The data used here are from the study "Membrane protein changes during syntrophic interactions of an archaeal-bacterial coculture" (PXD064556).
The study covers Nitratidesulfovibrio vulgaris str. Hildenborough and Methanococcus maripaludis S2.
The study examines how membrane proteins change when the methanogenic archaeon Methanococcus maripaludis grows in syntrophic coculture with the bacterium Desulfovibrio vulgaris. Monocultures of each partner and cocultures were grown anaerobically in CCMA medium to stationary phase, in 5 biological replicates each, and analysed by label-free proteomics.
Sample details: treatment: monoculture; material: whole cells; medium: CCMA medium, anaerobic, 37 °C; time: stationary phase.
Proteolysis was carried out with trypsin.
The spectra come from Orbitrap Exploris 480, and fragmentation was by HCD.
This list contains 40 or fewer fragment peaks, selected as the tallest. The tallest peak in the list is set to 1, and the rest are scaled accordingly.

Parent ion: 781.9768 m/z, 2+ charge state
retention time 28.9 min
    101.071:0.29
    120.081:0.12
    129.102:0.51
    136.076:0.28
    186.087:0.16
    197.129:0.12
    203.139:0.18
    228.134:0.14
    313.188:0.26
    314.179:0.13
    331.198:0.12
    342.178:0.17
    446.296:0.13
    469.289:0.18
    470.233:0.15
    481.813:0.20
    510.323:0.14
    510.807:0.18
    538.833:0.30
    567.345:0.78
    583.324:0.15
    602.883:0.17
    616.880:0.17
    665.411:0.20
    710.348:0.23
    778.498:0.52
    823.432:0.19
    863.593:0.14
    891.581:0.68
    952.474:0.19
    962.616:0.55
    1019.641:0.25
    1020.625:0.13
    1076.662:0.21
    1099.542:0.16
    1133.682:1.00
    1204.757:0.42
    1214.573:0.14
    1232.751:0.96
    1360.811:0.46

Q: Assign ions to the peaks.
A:
ion	m/z
y(2) +IA	203.139
y(3) +Q	331.198
b(3) +IAQ	313.188
b(4) +R	469.289
b(6) +PV	665.411
b(7) +I	778.498
b(8) +I	891.581
b(8)^2	446.296
b(9) +A	962.616
b(9)^2	481.813
b(10) +G	1019.641
b(10)^2	510.323
b(11) +G	1076.662
b(11)^2	538.833
b(12) +G	1133.682
b(12)^2	567.345
b(13) +V	1232.751
b(13)^2	616.880
b(14) +Q	1360.811
a(13)	1204.757
AGG internal	186.087
PV internal	197.129
VQ internal	228.134
GGVQ internal	342.178
Q immonium	101.071

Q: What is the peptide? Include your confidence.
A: IAQRPVIIAGGGVQIA
Estimated probability: 99%
Alternative assignments: n/a

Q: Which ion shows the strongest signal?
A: m/z 1133.682 is assigned as b(12), that is, the first 12 residues (IAQRPVIIAGGG), charge 1+.